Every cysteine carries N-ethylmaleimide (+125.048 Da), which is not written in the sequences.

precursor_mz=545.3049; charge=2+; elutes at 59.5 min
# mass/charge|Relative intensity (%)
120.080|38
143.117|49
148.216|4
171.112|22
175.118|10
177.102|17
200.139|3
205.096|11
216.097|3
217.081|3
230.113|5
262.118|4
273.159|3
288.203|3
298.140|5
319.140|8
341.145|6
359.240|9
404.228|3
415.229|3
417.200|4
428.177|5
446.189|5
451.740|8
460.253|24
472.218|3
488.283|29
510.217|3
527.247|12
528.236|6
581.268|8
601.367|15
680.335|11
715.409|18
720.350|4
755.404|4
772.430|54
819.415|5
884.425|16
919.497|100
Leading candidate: AVFGNIEAIR - 99%
Mods: none; Mass error: -2.4 ppm; Share of listed intensity explained: 78%; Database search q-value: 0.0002; Measured neutral mass: 1088.595 Da; Stretches of unproven order: A1-V2
Peak annotations: {"919.497": "y8", "772.430": "y7", "143.117": "a2", "120.080": "imm. F", "488.283": "y4", "460.253": "y8²⁺", "171.112": "b2", "715.409": "y6", "177.102": "int FG-CO", "601.367": "y5", "205.096": "int FG", "175.118": "y1", "359.240": "y3", "319.140": "int FGN", "451.740": "y8-NH3²⁺", "755.404": "y7-NH3", "288.203": "y2", "472.218": "b5-NH3"}

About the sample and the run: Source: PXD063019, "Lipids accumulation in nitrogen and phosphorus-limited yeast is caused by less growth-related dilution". Species listed for the study: Yarrowia lipolytica and Rhodotorula toruloides. Sample conditions: strain: IFO0880; material: cells; method: label-free data-dependent acquisition, Orbitrap Fusion Lumos. Protease used: trypsin. How were the ions fragmented? By HCD.